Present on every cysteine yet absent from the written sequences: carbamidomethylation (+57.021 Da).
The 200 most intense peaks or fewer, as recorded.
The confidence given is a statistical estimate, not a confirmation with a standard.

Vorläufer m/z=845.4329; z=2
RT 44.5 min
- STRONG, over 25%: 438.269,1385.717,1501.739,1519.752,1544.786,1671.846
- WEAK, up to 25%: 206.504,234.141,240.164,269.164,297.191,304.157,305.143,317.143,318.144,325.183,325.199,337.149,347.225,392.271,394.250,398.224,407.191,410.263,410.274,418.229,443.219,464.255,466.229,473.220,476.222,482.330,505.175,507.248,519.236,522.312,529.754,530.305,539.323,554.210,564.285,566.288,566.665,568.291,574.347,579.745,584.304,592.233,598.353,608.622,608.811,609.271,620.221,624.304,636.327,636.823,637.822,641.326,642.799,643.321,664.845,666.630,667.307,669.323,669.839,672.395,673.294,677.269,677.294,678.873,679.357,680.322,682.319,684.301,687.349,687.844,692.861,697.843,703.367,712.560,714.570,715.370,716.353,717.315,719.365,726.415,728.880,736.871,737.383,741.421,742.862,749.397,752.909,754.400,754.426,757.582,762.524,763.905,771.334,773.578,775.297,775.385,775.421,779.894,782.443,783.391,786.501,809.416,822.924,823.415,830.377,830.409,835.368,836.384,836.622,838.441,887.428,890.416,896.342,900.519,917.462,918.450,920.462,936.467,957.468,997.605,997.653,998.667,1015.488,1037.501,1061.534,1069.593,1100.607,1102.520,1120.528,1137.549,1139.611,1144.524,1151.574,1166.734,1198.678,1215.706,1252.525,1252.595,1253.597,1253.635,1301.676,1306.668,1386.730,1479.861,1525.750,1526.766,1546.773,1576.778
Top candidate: LGPGITNTYAHFLSAQ
Estimated confidence: probable
Alternatives: none close
Mods: none | Formula: C77H116N20O23 | Explained intensity: 39% | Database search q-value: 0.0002 | Measured neutral mass: 1688.851 Da | Termini: one end was not made by the enzyme | Residues whose order the peaks leave open: P3-G4, A10-F12, A15-Q16
Matched peaks: a4 (297.191), y3 (305.143), int TNT (317.143), b4 (325.183), a5 (410.274), y4 (418.229), b5 (438.269), int YAHF (519.236), b6 (539.323), int PGITNT (584.304), b7-NH3 (636.327), a8 (726.415), b14++ (736.871), b8-NH3 (737.383), b8 (754.400), y15-H2O++ (779.894), b9 (917.462), y8-H2O (918.450), y8 (936.467), y9 (1037.501), y11 (1252.595), y11 iso1 (1253.597), b13 (1385.717), b13 iso1 (1386.730), y14-H2O (1501.739), y14 (1519.752), b15-H2O (1525.750), b15-H2O iso1 (1526.766), y15 (1576.778)

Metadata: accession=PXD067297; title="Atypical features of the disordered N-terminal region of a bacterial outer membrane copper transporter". Species: Caulobacter vibrioides NA1000. Sample conditions: strain: NA1000; medium: PYE. Enzymatic digestion was performed using trypsin. Run on timsTOF Pro.